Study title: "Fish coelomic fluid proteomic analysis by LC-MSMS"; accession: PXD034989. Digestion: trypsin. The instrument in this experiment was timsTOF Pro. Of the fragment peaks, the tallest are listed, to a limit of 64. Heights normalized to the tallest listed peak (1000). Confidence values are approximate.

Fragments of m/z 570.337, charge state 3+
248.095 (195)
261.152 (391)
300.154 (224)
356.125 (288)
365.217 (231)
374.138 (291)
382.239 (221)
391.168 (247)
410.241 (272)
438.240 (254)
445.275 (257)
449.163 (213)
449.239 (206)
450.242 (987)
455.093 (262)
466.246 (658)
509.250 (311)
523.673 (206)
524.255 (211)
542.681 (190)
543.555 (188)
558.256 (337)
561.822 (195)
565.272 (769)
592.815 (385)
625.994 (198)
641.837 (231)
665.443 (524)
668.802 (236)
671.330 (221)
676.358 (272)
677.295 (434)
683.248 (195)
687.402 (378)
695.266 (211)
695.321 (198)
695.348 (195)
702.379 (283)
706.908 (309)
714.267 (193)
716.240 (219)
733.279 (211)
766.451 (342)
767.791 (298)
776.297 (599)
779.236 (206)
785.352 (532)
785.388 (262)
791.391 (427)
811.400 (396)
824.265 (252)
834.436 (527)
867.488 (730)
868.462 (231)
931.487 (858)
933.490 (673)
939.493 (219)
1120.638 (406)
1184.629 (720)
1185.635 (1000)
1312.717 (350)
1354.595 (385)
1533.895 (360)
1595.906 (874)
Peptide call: IAIVKPGVPM(+15.99)EIALNK
Estimated confidence: 0.99
Calculated monoisotopic mass: 1707.9957 Da | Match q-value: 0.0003 | Precursor neutral mass: 1707.989 Da
Ions assigned: 1185.635 is y11 iso1, 1595.906 is y15, 931.487 is y8, 867.488 is y8-64, 1184.629 is y11, 466.246 is y8^2+, 834.436 is y7, 261.152 is y2, 592.815 is y11^2+, 687.402 is y6, 1312.717 is y12, 558.256 is PM(+15.99)EIA internal, 374.138 is PM(+15.99)E internal, 356.125 is PM(+15.99)E-18 internal, 445.275 is y4, 382.239 is VKPG internal